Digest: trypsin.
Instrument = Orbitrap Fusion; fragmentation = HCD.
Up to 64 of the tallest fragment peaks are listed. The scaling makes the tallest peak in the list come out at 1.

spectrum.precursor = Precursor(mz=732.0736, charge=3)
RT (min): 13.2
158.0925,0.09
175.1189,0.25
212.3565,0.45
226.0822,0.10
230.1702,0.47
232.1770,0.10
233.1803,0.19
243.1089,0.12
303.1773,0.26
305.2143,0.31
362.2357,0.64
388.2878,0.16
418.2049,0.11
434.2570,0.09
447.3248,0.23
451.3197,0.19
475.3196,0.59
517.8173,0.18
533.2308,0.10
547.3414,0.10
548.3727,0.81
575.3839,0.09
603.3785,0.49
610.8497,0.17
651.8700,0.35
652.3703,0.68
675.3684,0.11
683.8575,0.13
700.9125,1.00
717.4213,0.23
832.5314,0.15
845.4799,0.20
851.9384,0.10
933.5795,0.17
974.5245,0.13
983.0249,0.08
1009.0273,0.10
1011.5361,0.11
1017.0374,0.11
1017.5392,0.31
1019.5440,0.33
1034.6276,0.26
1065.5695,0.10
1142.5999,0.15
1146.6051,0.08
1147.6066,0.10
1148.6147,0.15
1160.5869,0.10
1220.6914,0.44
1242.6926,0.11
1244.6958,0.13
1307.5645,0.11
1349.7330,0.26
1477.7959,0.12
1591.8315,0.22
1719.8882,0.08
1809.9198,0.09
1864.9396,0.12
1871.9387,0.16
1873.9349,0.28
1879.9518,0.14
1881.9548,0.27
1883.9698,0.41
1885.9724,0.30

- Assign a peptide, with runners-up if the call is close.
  {"[TMTpro]-GIQNQEGETTGARPK[TMTpro]": "high"}

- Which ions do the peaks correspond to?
  548.3727 y2; 362.2357 b1; 475.3196 b2; 603.3785 b3; 1220.6914 y9; 305.2143 intact tag; 1349.7330 y10; 1034.6276 y7; 447.3248 a2; 717.4213 b4; 1591.8315 y12; 845.4799 b5; 451.3197 y1; 517.8173 y7^2; 933.5795 y6; 610.8497 y9^2; 832.5314 y5; 974.5245 b6; 243.1089 internal QN; 1477.7959 y11; 675.3684 y10^2; 1160.5869 b8; 851.9384 y13-NH3^2; 575.3839 a3; 1719.8882 y13

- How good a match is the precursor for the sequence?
  We calculate m/z 732.0739, so the error is -0.4 ppm.

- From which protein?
  BTB/POZ domain-containing protein 8 (Btbd8, D4A0X3), residues 668 to 682.

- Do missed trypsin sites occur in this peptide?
  No.